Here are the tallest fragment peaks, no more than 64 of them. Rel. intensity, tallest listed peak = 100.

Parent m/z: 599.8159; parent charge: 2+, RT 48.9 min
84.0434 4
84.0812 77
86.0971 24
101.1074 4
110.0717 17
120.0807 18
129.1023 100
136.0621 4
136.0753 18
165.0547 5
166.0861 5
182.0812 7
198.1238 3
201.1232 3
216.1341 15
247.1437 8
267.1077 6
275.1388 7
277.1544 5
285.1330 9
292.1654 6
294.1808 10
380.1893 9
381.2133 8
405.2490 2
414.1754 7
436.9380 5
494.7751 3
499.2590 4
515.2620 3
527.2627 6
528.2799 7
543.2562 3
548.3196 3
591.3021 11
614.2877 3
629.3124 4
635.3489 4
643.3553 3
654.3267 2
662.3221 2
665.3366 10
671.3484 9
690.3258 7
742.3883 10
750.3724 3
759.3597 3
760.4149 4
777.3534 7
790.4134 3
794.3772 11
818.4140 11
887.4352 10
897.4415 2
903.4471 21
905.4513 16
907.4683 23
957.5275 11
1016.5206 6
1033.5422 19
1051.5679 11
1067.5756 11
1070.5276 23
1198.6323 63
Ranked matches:
  KYIEHFSKF [very strong]
Formula: C59H83N13O14
Monoisotopic mass: 1197.6182 Da
Error: -0.8 ppm
Protein match: [Pyruvate dehydrogenase (acetyl-transferring)] kinase isozyme 2, mitochondrial (PDK2, Q15119)
Protein positions: 18-26
Organism: Homo sapiens
Stretches of unproven order: none
Fragment annotation:
84.04,imm E-H2O
84.08,imm K-NH3
86.10,imm L/I
101.11,a1
110.07,imm H
120.08,imm F
136.08,imm Y
166.09,y1
275.14,b2-NH3
277.15,y2-NH3
292.17,b2
294.18,y2
380.19,int. IEH
381.21,y3
405.25,b3
414.18,int. EHF
527.26,int. IEHF
528.28,y4
543.26,int. YIEH
591.30,precursor-NH3^2+
643.36,a5
654.33,b5-NH3
665.34,y5
671.35,b5
777.35,y6-NH3
794.38,y6
818.41,b6
887.44,b7-H2O
905.45,b7
907.47,y7
1016.52,b8-NH3
1033.54,b8
1070.53,y8

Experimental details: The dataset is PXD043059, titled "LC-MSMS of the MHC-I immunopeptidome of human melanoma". Species sampled: Homo sapiens. Conditions of this sample: extract: MHC class I immunoprecipitated peptides. The peptides were measured without protease digestion. The experiment used orbitrap as its mass spectrometer.